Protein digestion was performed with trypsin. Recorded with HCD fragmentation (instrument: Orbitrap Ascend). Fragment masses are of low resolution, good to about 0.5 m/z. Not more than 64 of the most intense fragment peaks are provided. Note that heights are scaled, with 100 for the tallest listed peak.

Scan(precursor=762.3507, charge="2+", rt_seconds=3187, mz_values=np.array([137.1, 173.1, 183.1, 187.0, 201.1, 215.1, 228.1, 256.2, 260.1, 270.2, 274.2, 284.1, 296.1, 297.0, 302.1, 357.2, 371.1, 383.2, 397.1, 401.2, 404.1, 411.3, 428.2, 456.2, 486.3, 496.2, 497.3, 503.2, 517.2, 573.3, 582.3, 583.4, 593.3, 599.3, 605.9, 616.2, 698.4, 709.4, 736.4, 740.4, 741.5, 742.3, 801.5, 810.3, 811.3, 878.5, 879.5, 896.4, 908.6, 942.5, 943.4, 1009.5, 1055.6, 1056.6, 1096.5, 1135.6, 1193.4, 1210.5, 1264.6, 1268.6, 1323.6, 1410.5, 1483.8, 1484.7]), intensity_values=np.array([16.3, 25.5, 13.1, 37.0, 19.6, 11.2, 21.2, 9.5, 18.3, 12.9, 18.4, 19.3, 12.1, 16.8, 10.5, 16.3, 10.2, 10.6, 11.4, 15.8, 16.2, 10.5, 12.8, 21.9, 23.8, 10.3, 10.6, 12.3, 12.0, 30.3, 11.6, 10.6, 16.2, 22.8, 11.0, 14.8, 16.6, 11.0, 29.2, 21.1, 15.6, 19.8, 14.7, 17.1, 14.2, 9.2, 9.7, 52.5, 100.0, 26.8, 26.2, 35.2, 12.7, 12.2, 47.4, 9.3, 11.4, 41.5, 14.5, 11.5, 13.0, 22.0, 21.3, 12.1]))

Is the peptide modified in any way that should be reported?
Yes (carbamidomethylation on C7 and a heavy SILAC label on K13).

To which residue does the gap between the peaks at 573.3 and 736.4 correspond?
The two peaks differ by 163.1; this matches tyrosine (Y), residue mass 163.1.

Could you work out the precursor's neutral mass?
Applying (m/z − 1.00728) × 2 yields 1522.687 Da.

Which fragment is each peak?
y1-H2O	137.1
a2	173.1
b2-H2O	183.1
b2	201.1
y2	270.2
y3-H2O	383.2
y3	401.2
b4-NH3	411.3
b4	428.2
b5-H2O	497.3
y5	573.3
y10++	605.9
y6	736.4
y7	896.4
y8	1009.5
y9	1096.5
y10	1210.5
y11	1323.6
y12	1410.5

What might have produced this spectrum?
ISLNSLC(cam)YGDMDK(+8) - very strong

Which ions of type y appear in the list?
y2, y3, y5, y6, y7, y8, y9, y10, y11 and y12.

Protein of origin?
Copine-3 (CPNE3, O75131), residues 196 to 208.

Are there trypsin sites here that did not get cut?
No site was missed.

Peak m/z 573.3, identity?
The peak at m/z 573.3 belongs to y5, i.e. the last 5 residues (GDMDK), charge 1+.